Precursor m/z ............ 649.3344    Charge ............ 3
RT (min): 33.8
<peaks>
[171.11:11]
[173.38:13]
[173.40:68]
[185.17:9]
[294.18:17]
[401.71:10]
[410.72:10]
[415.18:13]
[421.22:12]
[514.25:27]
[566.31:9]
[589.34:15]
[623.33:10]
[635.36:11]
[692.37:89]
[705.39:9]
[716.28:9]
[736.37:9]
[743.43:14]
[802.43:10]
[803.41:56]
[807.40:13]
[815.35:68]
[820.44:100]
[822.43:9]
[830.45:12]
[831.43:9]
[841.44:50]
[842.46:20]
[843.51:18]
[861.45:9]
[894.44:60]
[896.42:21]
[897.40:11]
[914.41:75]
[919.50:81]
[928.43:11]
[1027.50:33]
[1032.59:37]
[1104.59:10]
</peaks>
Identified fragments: 294.18 -> y2; 635.36 -> y5; 692.37 -> y6; 820.44 -> y7; 410.72 -> y7++; 919.50 -> y8; 1032.59 -> y9; 171.11 -> b2; 415.18 -> b4; 514.25 -> b5; 815.35 -> b8; 914.41 -> b9; 1027.50 -> b10; 803.41 -> y7-NH3
Putative IDs:
#1 VAEDVDGEVLVQGNQVFK - 99%
PTMs: none
Precursor error: +1.1 ppm
Matched intensity: 58%
Backbone bonds with an ion: 10 of 17
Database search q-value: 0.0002
Protein's organism: Ferrimicrobium acidiphilum
Observed mass: 1944.981 Da
Looks chimeric with: AFPHIFQPLSAM(ox)NSQIK (3+), giving 566.31 -> b5; 736.37 -> y6; 841.44 -> b7; 894.44 -> y8

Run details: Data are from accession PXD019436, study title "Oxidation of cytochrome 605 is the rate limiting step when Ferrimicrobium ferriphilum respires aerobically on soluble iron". Biological source: Ferrimicrobium acidiphilum DSM 19497. The sample: run type: fraction series; strain: DSM 19497; material: cells; fraction: basic reverse phase fraction 07. Digested with trypsin. Acquisition: HCD on Orbitrap Fusion.